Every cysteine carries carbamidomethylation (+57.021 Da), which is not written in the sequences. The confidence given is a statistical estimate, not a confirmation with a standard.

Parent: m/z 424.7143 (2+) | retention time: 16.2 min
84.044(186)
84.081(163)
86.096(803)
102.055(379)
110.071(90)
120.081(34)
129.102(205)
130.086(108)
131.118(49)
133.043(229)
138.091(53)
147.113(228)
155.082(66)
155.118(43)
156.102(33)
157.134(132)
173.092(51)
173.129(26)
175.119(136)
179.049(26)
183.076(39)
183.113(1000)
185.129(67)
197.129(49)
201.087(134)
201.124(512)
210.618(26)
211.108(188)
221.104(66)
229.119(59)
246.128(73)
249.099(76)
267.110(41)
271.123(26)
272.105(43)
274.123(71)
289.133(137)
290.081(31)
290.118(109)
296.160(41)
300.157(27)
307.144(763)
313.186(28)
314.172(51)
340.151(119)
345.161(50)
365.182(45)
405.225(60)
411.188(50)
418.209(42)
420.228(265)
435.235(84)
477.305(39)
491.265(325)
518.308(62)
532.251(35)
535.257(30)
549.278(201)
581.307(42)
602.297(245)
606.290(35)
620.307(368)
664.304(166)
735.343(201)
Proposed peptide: EVEALCK
P(correct): 99%
Competing matches: n/a
Elemental formula: C35H61N9O13S
Theoretical neutral mass: 847.4110 Da
Mass error: +3.6 ppm
Matched intensity: 67%
Cleavages seen: 5 of 6
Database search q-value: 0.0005
Species: Toxoplasma gondii
Interpreted peaks: y1+ 147.11, y2+ 307.14, y3+ 420.23, y4+ 491.27, y5+ 620.31, b2+ 229.12, y1-H2O+ 129.10, y1-NH3+ 130.09, y2-H2O+ 289.13, y2-NH3+ 290.12, y5-H2O+ 602.30, b2-H2O+ 211.11, b3-H2O+ 340.15, b4-H2O+ 411.19, a1+ 102.06, a2+ 201.12, internal AL-CO 157.13, internal EA-CO 173.09, internal EA-H2O 183.08, internal AL 185.13, internal EA 201.09, internal LC-CO 246.13, internal LC 274.12, internal EAL-H2O 296.16, internal VEA 300.16, internal EAL 314.17, internal ALC 345.16, immonium E-H2O 84.04, immonium K-NH3 84.08, immonium L/I 86.10, immonium C(cam) 133.04

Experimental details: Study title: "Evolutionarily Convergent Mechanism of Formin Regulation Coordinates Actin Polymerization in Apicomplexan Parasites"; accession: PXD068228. The sample material stems from Toxoplasma gondii ME49. Experimental condition: strain: ME49; extract: in-gel tryptic digest. Proteins were digested with trypsin. The mass spectrometer used for acquisition was Orbitrap Eclipse.